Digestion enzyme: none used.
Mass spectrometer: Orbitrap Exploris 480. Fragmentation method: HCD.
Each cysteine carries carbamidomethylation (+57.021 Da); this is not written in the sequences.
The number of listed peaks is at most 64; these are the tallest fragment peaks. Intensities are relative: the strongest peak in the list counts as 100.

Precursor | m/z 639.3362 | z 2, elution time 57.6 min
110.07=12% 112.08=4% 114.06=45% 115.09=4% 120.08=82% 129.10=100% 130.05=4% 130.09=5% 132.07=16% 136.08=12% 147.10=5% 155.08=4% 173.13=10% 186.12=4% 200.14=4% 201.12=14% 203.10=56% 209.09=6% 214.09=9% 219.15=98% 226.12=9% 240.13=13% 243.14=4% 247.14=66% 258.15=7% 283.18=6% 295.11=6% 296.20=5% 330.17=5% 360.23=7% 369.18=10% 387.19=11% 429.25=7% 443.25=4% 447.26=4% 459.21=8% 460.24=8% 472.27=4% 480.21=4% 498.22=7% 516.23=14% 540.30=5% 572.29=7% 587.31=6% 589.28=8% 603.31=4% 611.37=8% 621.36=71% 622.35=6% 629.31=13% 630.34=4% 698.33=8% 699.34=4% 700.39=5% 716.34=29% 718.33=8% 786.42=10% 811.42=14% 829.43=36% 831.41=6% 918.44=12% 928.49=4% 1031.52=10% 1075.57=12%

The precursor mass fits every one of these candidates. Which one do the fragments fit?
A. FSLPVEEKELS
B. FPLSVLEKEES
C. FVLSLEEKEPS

Option C. b and y ions matched in the spectrum: 0 for A, 0 for B and 11 for C.

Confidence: confident
Fragment matches:
mz,ion
120.08,imm F
203.10,y2
219.15,a2
247.14,b2
360.23,b3
369.18,internal-EEK-H2O
387.19,internal-EEK
429.25,b4-H2O
443.25,internal-LSLE
447.26,b4
459.21,internal-SLEE
460.24,y4
516.23,internal-EEKE
589.28,y5
630.34,p-H2O(2+)
718.33,y6
831.41,y7
918.44,y8
1031.52,y9
1075.57,b9